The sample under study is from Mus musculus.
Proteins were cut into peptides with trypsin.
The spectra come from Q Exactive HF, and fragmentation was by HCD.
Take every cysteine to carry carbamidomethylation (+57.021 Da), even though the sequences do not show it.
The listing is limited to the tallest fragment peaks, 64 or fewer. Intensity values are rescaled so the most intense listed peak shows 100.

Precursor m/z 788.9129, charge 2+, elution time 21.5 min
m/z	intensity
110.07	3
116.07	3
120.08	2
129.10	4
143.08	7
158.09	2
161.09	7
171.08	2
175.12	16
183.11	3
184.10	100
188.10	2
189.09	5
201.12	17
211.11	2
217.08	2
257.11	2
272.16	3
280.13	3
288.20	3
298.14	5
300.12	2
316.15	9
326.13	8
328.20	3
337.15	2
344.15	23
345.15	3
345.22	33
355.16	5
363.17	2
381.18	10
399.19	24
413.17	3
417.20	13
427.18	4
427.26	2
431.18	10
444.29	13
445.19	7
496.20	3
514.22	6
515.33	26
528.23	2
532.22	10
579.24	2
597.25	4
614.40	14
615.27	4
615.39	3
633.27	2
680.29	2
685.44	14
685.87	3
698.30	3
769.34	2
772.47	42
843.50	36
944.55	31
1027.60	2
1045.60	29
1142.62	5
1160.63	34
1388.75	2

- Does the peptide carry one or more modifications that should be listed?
  Yes. The peptide carries the following: succinylation on K3.

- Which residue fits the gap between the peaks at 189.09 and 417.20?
  Between the peaks lies a gap of 228.11, matching lysine (K) with succinylation, for which the residue mass is 228.11.

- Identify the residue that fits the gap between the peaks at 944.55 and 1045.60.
  The spacing comes out at 101.05. That corresponds to threonine (T), residue mass 101.05.

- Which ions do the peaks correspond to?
    175.12 y1 +R
  288.20 y2 +L
  345.22 y3 +G
  444.29 y4 +V
  515.33 y5 +A
  614.40 y6 +V
  685.44 y7 +A
  772.47 y8 +S
  843.50 y9 +A
  944.55 y10 +T
  1045.60 y11 +T
  1160.63 y12 +D
  1388.75 y13 +K[Succinyl]
  189.09 b2 +TS
  417.20 b3 +K[Succinyl]
  532.22 b4 +D
  633.27 b5 +T
  158.09 y1-NH3
  328.20 y3-NH3
  1142.62 y12-H2O
  685.87 y13-H2O 2+
  171.08 b2-H2O
  399.19 b3-H2O
  514.22 b4-H2O
  161.09 a2
  217.08 int. DT
  298.14 int. SK[Succinyl]-H2O
  316.15 int. SK[Succinyl]
  344.15 int. K[Succinyl]D
  413.17 int. SK[Succinyl]D-H2O
  427.18 int. K[Succinyl]DT-H2O
  431.18 int. SK[Succinyl]D
  445.19 int. K[Succinyl]DT

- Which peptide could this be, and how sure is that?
  TSK[Succinyl]DTTASAVAVGLR (almost certain, 99%)

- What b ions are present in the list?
  b2, b3, b4 and b5.

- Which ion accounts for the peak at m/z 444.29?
  m/z 444.29 = y4; the last 4 residues (VGLR), charge 1+.